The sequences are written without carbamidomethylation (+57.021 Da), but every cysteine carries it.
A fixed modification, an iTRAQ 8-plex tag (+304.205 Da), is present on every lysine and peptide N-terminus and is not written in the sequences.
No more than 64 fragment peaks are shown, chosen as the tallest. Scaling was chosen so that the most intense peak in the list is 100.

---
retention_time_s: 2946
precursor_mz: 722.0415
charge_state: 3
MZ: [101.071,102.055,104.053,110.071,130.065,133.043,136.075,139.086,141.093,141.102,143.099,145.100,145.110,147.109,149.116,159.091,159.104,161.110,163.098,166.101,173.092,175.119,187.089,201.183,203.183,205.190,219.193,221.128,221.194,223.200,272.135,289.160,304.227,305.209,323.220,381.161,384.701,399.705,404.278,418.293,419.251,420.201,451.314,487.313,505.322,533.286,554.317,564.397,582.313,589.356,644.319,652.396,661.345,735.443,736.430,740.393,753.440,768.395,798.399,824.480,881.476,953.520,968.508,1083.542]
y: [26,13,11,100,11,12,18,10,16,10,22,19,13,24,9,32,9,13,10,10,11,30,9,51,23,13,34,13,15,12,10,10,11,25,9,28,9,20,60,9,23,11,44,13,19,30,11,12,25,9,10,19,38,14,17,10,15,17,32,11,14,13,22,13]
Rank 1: VTFTAEQDGLHQLMNR
ID confidence: near certain
PTMs: only the fixed ones | Intensity explained: 45% | Bonds covered: 14 of 15 | Measured neutral mass: 2163.103 Da
Marked peaks: 101.071 (imm. Q) | 102.055 (imm. E) | 104.053 (imm. M) | 110.071 (imm. H) | 173.092 (internal TA) | 175.119 (y1) | 272.135 (y2-NH3) | 289.160 (y2) | 399.705 (y6++) | 404.278 (b1) | 420.201 (y3) | 487.313 (b2-H2O) | 505.322 (b2) | 533.286 (y4) | 644.319 (y5-NH3) | 652.396 (b3) | 661.345 (y5) | 735.443 (b4-H2O) | 753.440 (b4) | 798.399 (y6) | 824.480 (b5) | 953.520 (b6) | 968.508 (y8) | 1083.542 (y9)

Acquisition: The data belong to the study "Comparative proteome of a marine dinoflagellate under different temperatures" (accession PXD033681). The analysed material came from Prorocentrum donghaiense. Sample details: material: cells; medium: K medium in filtered seawater (30 psu); itraq mix: 19, 22, 25 and 28 °C, two biological replicates each. Digestion: trypsin. Peptides were fragmented with HCD and the spectra were recorded on Q Exactive.